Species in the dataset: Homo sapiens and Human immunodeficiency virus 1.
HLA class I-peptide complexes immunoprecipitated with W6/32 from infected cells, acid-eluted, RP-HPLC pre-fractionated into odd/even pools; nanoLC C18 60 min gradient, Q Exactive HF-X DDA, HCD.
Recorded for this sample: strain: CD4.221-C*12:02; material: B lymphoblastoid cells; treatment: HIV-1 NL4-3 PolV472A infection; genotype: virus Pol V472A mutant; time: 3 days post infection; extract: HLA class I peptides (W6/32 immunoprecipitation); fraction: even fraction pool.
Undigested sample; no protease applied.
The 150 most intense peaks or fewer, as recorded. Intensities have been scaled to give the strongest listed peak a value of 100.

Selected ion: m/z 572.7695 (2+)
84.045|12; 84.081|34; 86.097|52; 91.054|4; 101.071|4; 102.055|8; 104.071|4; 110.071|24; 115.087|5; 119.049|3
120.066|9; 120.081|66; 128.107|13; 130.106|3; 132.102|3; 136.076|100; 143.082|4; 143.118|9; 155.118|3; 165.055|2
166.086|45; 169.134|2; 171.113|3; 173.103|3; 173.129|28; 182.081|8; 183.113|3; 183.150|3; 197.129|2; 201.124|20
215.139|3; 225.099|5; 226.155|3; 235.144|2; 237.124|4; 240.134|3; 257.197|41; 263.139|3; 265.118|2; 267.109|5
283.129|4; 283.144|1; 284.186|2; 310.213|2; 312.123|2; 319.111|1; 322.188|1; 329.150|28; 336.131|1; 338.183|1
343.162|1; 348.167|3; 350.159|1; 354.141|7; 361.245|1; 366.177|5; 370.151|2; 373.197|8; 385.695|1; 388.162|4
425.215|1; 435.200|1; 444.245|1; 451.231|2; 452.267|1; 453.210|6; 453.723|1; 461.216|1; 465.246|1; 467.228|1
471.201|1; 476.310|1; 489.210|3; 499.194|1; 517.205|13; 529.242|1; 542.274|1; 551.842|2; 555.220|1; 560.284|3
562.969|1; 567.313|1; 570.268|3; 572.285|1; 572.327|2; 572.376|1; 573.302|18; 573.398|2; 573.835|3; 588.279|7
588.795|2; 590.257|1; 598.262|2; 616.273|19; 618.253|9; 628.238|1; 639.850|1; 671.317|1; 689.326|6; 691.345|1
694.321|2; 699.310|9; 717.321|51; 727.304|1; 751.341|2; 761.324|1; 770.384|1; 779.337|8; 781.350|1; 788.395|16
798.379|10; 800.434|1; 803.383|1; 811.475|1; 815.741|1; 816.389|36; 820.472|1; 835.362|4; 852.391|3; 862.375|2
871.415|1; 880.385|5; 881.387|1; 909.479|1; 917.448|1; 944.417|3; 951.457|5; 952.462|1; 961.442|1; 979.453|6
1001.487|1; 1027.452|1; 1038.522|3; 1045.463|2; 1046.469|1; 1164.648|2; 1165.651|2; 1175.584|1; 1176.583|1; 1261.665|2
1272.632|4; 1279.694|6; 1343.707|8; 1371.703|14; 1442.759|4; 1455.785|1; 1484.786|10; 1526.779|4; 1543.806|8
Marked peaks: 166.086 is y1+ | 329.150 is y2+ | 694.321 is y5+ | 781.350 is y6+ | 944.417 is y7+ | 1045.463 is y8+ | 201.124 is b2+ | 588.279 is b5+ | 717.321 is b6+ | 816.389 is b7+ | 979.453 is b8+ | 1027.452 is y8-H2O+ | 183.113 is b2-H2O+ | 570.268 is b5-H2O+ | 699.310 is b6-H2O+ | 350.159 is b6-H2O++ | 798.379 is b7-H2O+ | 961.442 is b8-H2O+ | 173.129 is a2+ | 560.284 is a5+ | 689.326 is a6+ | 788.395 is a7+ | 951.457 is a8+ | 225.099 is int(SH) | 235.144 is int(VY-CO) | 237.124 is int(TY-CO) | 263.139 is int(VY) | 265.118 is int(TY) | 267.109 is int(HE) | 336.131 is int(SHE-H2O) | 348.167 is int(HEV-H2O) | 354.141 is int(SHE) | 366.177 is int(HEV) | 370.151 is int(YSH-H2O) | 388.162 is int(YSH) | 453.210 is int(SHEV) | 489.210 is int(TYSH) | 517.205 is int(YSHE) | 529.242 is int(HEVY) | 84.045 is immonium E-H2O | 102.055 is immonium E | 110.071 is immonium H | 120.081 is immonium F | 136.076 is immonium Y | 952.462 is a8+ 13C | 1046.469 is y8+ 13C
Best candidate: VTYSHEVYF [secure]
PTMs: none
Formula: C55H73N11O16
Theoretical neutral mass: 1143.5237 Da
Share of listed intensity explained: 57%
Backbone bonds with an ion: 8 of 8
Protein: DDB1- and CUL4-associated factor 17 (DCAF17, Q5H9S7)
Protein positions: 474-482
Protein's organism: Homo sapiens
Measured neutral mass: 1143.524 Da